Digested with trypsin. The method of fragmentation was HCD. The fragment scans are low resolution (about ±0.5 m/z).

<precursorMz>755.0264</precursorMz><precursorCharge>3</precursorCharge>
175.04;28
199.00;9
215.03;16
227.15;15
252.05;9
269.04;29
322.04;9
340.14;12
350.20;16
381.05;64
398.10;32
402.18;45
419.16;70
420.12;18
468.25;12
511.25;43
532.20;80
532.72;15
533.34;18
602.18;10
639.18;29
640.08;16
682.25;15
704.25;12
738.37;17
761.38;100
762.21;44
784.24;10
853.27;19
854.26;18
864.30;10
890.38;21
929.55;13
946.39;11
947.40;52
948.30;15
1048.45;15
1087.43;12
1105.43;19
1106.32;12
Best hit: [Carbamidomethyl]-NPELQVDFGTGTGEGGDIPFR
Assignment confidence: moderate
Measured neutral mass: 2262.057 Da
Peak labels: 761.38 y(7); 532.20 y(4); 419.16 y(3); 381.05 b(3)-NH3 or y(7)^2; 947.40 y(9); 402.18 y(3)-NH3; 762.21 y(7) M+1; 511.25 b(4); 398.10 b(3); 269.04 b(2); 639.18 b(5); 175.04 y(1); 890.38 y(8); 853.27 b(7); 1105.43 y(11); 420.12 y(3) M+1; 738.37 b(6); 948.30 y(9) M+1; 1048.45 y(10); 1106.32 y(11) M+1; 1087.43 y(11)-H2O; 704.25 y(6); 322.04 y(2); 252.05 b(2)-NH3